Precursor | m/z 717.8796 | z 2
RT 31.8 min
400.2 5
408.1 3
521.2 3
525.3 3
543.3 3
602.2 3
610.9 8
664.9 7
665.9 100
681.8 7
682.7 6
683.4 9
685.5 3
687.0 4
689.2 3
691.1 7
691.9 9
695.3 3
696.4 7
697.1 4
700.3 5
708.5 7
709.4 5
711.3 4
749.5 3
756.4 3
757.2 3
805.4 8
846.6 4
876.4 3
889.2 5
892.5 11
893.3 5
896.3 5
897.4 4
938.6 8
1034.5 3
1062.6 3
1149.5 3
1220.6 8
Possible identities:
  TIASGISGIDLMEK, good
Modified residues: none; Formula: C61H107N15O22S; Monoisotopic mass: 1433.7436 Da; Error: +0.7 ppm; Share of listed intensity explained: 18%; Backbone bonds with an ion: 5 of 13; Observed mass: 1433.745 Da
Identified fragments:
m/z 805.4: y7+
m/z 892.5: y8+
m/z 1062.6: y10+
m/z 1149.5: y11+
m/z 1220.6: y12+
m/z 610.9: y12++
m/z 543.3: b6+
m/z 525.3: b6-H2O+
m/z 893.3: y8+ M+1

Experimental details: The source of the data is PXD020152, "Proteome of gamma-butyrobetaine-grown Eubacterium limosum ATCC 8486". The sample material stems from Eubacterium limosum. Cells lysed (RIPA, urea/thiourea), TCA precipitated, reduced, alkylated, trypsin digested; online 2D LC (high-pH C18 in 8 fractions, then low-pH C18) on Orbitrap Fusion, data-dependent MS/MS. Conditions of this sample: strain: ATCC 8486; genome: CP019962.1; material: cells; treatment: gamma-butyrobetaine as growth substrate; dose: 50 mM; medium: defined anaerobic low salt medium. enzyme=trypsin. The measurements were made on Orbitrap Fusion. Fragment m/z values are accurate only to about 0.5.